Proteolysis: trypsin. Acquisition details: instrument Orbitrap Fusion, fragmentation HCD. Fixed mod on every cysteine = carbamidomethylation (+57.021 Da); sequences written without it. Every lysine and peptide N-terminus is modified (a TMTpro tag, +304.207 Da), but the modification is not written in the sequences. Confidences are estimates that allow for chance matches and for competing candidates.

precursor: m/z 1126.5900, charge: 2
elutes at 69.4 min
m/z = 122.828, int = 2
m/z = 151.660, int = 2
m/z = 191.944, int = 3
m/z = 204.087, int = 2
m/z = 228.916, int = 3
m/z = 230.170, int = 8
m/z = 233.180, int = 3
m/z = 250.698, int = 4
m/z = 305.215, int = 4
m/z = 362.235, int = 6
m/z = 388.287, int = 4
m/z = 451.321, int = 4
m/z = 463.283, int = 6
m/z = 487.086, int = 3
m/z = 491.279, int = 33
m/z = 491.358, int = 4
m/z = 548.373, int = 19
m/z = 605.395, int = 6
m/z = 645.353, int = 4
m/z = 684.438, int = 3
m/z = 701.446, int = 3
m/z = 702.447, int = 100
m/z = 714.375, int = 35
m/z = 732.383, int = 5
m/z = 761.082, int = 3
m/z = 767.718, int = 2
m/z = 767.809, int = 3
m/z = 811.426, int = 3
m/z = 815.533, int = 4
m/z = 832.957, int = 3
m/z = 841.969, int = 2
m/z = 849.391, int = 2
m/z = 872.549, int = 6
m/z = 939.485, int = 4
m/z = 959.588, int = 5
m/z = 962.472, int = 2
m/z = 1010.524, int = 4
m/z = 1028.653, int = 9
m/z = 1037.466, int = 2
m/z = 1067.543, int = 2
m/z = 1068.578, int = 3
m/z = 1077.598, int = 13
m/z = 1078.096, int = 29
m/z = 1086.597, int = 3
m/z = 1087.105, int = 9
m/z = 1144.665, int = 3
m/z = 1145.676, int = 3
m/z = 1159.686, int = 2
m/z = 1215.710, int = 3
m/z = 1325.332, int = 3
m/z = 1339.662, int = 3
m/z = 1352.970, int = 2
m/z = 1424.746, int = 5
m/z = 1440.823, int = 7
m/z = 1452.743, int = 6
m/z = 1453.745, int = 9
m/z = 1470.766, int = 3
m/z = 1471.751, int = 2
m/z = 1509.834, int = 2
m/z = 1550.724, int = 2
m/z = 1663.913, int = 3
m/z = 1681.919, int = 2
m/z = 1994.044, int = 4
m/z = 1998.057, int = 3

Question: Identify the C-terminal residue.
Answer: Lysine, i.e. K.

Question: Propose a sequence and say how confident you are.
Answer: {"GEPGS[Phospho]PGAAGQSGLPGPK": "firm, 99%"}

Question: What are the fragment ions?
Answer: y1 = 451.321; y2 = 548.373; y3 = 605.395; y4 = 702.447; y5 = 815.533; y6 = 872.549; y7 = 959.588; y9 = 1144.665; y10 = 1215.710; y13 = 1440.823; b1 = 362.235; b2 = 491.279; b4 = 645.353; b8 = 1037.466; b14 = 1550.724; y4-H2O = 684.438; y14-H3PO4 = 1509.834; y16-H3PO4 = 1663.913; b5-H3PO4 = 714.375; b6-H3PO4 = 811.426; b8-H3PO4 = 939.485; b9-H3PO4 = 1010.524; b10-H3PO4 = 1067.543; b13-H3PO4 = 1339.662; b14-H3PO4 = 1452.743; a2 = 463.283; precursor-H3PO4 2+ = 1077.598; cleaved tag = 305.215; precursor-H3PO4 2+ iso1 = 1078.096; y9 iso1 = 1145.676; b14-H3PO4 iso1 = 1453.745

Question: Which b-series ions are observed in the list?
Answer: b1, b2, b4, b8 and b14.